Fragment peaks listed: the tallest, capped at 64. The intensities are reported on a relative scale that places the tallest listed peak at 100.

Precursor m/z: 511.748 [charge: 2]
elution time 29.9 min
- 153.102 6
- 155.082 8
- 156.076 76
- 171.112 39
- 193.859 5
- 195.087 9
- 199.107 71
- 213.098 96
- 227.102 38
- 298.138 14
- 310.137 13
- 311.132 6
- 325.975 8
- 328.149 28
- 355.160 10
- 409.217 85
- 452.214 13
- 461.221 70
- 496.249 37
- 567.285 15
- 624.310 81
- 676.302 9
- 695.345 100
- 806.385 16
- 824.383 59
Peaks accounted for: 156.076 -> y1, 213.098 -> y2, 409.217 -> y4, 496.249 -> y5, 567.285 -> y6, 624.310 -> y7, 695.345 -> y8, 824.383 -> y9, 461.221 -> y10²⁺, 199.107 -> b2, 328.149 -> b3, 195.087 -> y2-H2O, 806.385 -> y9-H2O, 452.214 -> y10-H2O²⁺, 310.137 -> b3-H2O, 171.112 -> a2, 227.102 -> int(PE), 298.138 -> int(PEA), 355.160 -> int(PEAG)
Peptide: TPEAGASPVGH, 99%
Formula: C43H67N13O16
Monoisotopic mass: 1021.4829 Da
Backbone bonds with an ion: 9 of 10
Precursor neutral mass: 1021.481 Da

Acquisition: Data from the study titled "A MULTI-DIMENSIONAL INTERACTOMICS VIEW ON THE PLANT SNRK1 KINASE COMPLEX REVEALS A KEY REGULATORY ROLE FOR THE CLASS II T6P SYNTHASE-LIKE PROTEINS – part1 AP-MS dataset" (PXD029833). Sample source (organism): Arabidopsis thaliana. Enzyme used for proteolysis: trypsin.